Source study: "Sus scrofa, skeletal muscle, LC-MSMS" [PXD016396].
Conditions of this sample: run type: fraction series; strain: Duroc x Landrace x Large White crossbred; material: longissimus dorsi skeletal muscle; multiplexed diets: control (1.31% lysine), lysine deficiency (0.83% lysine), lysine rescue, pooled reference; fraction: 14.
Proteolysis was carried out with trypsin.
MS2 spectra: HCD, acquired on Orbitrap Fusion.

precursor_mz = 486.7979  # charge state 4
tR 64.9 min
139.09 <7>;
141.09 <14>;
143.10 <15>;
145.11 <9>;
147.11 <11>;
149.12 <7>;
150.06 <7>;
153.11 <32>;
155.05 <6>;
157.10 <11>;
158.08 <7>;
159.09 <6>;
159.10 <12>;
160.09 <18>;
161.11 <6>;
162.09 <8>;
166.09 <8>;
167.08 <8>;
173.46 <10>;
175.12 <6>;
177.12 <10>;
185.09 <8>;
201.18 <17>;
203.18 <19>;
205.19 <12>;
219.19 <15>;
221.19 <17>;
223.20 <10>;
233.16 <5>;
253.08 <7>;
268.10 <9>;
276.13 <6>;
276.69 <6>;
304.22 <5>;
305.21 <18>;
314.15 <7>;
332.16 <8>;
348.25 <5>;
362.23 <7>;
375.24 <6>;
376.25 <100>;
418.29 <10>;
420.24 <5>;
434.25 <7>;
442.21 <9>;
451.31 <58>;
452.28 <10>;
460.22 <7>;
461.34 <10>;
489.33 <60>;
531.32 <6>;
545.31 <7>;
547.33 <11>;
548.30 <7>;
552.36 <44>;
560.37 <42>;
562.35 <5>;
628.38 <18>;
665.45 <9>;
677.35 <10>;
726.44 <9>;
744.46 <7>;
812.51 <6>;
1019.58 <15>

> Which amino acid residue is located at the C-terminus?
Lysine, written K.

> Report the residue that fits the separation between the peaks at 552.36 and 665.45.
The difference is 113.09, which corresponds to leucine or isoleucine (L/I), residue mass 113.08.

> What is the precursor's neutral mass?
From (m/z − 1.00728) × 4 we get 1943.162 Da.

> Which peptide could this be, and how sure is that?
(itraq8)-AIAPSFAGIFLTK(itraq8) (almost certain)

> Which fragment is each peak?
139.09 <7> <n/a>;
141.09 <14> <n/a>;
143.10 <15> <n/a>;
145.11 <9> <n/a>;
147.11 <11> <n/a>;
149.12 <7> <n/a>;
150.06 <7> <n/a>;
153.11 <32> <n/a>;
155.05 <6> <n/a>;
157.10 <11> <n/a>;
158.08 <7> <n/a>;
159.09 <6> <n/a>;
159.10 <12> <n/a>;
160.09 <18> <n/a>;
161.11 <6> <n/a>;
162.09 <8> <n/a>;
166.09 <8> <n/a>;
167.08 <8> <n/a>;
173.46 <10> <n/a>;
175.12 <6> <n/a>;
177.12 <10> <n/a>;
185.09 <8> <n/a>;
201.18 <17> <n/a>;
203.18 <19> <n/a>;
205.19 <12> <n/a>;
219.19 <15> <n/a>;
221.19 <17> <n/a>;
223.20 <10> <n/a>;
233.16 <5> <n/a>;
253.08 <7> <n/a>;
268.10 <9> <n/a>;
276.13 <6> <internal-FAG>;
276.69 <6> <y2++>;
304.22 <5> <n/a>;
305.21 <18> <n/a>;
314.15 <7> <n/a>;
332.16 <8> <n/a>;
348.25 <5> <a1+>;
362.23 <7> <n/a>;
375.24 <6> <n/a>;
376.25 <100> <b1+>;
418.29 <10> <n/a>;
420.24 <5> <n/a>;
434.25 <7> <n/a>;
442.21 <9> <n/a>;
451.31 <58> <y1+>;
452.28 <10> <n/a>;
460.22 <7> <internal-PSFAG>;
461.34 <10> <a2+>;
489.33 <60> <b2+>;
531.32 <6> <n/a>;
545.31 <7> <n/a>;
547.33 <11> <n/a>;
548.30 <7> <n/a>;
552.36 <44> <y2+>;
560.37 <42> <b3+>;
562.35 <5> <n/a>;
628.38 <18> <n/a>;
665.45 <9> <y3+>;
677.35 <10> <n/a>;
726.44 <9> <b5-H2O+>;
744.46 <7> <b5+>;
812.51 <6> <y4+>;
1019.58 <15> <b8+>

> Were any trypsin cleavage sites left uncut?
It has none.

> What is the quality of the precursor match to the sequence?
Compared with the calculated m/z (486.7999), the error amounts to -4.1 ppm.